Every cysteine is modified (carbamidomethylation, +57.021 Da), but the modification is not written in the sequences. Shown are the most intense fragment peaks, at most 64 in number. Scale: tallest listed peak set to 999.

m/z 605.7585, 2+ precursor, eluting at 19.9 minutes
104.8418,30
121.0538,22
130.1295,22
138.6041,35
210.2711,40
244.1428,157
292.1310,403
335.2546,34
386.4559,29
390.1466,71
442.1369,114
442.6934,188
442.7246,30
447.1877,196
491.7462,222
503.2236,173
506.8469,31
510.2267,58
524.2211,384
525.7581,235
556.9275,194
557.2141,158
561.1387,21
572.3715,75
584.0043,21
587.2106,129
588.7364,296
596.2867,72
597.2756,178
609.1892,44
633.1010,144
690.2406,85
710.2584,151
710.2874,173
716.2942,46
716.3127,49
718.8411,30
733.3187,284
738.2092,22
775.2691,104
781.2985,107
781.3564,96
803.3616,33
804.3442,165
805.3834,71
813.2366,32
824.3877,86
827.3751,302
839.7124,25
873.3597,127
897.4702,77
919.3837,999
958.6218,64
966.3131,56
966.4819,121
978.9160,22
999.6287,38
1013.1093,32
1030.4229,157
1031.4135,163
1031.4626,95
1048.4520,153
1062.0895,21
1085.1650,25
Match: YQDAETLY[Phospho]K
Posterior probability: 0.99
Elemental formula: C51H76N11O21P
Mass error: +5.7 ppm
Matched intensity: 36%
Protein's organism: Homo sapiens
Order not shown by the fragments: E5-T6, Y8-K9
Assignments:
292.1310 b2
390.1466 y2
503.2236 y3
524.2211 y8^2
587.2106 int(ETLY[Phospho])
716.2942 y5-NH3
733.3187 y5
803.3616 b7-H2O
804.3442 y6
919.3837 y7
1030.4229 y8-NH3

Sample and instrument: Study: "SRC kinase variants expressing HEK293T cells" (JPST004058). The sample originates from Homo sapiens. Recorded for this sample: strain: HEK293T; material: cell lysate; extract: TiO2 phosphopeptide enrichment. The protease used was trypsin.